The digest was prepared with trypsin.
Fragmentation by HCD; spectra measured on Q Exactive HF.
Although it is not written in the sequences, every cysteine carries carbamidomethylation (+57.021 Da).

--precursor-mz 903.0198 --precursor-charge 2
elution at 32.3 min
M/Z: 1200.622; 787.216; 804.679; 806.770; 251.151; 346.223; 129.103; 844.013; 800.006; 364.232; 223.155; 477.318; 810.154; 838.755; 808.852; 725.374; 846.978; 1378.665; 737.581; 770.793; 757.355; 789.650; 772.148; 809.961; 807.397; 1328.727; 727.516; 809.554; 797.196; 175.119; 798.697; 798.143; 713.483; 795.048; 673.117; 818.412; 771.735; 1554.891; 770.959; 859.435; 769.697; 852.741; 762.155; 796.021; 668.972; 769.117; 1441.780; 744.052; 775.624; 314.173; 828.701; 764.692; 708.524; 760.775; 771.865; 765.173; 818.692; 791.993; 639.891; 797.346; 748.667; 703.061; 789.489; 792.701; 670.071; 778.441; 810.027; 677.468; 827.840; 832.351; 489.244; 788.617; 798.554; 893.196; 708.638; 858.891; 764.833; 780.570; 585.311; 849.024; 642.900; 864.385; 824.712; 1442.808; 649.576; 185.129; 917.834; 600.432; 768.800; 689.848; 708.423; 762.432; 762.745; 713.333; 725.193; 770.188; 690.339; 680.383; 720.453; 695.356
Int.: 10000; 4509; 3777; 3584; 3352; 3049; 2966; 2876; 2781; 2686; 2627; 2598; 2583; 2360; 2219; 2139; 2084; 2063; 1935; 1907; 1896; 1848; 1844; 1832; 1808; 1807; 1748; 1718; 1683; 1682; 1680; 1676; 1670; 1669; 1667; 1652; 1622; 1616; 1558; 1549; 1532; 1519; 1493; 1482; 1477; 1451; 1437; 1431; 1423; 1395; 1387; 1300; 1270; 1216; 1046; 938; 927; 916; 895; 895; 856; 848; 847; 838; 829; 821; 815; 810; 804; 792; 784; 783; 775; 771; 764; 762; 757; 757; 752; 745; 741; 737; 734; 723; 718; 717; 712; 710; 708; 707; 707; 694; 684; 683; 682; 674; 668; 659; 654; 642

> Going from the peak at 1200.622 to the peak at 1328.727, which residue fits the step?
The interval measures 128.105 and matches lysine (K), residue mass 128.095.

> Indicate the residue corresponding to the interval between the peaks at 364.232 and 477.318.
The observed gap, 113.086, agrees with the residue mass of leucine or isoleucine (L/I), 113.084.

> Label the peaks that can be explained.
  1200.622 y11
  251.151 b2
  346.223 b3-H2O
  364.232 b3
  223.155 a2
  477.318 b4
  1328.727 y12
  175.119 y1
  818.412 y7
  1554.891 y14
  1441.780 y13
  789.489 b7
  489.244 y4

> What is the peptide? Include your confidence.
HILLKPSVVLTDDQAR (confidence 99%)

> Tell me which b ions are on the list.
b2, b3, b4 and b7.

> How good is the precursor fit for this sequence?
A theoretical m/z of 903.0176 puts the error at +2.4 ppm.

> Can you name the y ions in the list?
y1, y4, y7, y11, y12, y13 and y14.

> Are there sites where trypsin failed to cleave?
Missed sites: 0.